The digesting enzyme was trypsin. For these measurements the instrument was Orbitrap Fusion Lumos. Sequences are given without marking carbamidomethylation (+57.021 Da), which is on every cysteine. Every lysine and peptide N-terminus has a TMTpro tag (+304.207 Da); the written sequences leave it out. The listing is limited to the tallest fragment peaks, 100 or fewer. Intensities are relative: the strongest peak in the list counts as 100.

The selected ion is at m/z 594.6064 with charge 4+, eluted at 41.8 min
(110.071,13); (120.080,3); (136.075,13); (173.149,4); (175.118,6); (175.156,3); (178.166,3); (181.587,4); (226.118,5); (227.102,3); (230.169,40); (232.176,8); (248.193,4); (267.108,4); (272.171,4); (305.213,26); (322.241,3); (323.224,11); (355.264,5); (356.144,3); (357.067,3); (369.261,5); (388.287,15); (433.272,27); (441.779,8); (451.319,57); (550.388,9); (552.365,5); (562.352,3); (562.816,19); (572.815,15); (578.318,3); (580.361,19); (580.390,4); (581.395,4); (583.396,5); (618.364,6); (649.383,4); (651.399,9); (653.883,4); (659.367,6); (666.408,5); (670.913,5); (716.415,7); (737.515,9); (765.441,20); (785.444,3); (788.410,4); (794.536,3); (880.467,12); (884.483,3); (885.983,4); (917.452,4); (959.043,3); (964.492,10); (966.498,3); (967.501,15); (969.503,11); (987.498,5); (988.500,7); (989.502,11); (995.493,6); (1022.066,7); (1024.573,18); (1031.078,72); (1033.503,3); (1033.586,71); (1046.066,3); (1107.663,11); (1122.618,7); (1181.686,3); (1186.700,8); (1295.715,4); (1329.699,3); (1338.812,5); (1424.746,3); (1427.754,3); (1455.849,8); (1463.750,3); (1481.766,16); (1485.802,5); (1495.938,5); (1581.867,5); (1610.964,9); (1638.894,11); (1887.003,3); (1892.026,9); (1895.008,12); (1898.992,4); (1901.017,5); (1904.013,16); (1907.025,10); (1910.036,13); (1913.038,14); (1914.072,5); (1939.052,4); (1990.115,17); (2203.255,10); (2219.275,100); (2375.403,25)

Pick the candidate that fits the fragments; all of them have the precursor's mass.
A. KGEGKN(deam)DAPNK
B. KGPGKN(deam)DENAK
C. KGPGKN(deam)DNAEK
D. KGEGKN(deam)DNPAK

Answer: C
b and y ions matched: 6 for A, 11 for B, 13 for C and 6 for D.

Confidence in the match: 99%
Matched peaks: y1 = 451.319, intact tag = 305.213, parent = 2375.403, y4 = 765.441, y2 = 580.361, y5 = 880.467, y10 = 1638.894, y3 = 651.399, b7 = 1610.964, b1 = 737.515, y6 = 995.493, b1++ = 369.261, b6 = 1495.938, y9 = 1581.867, b2 = 794.536, y2-H2O = 562.352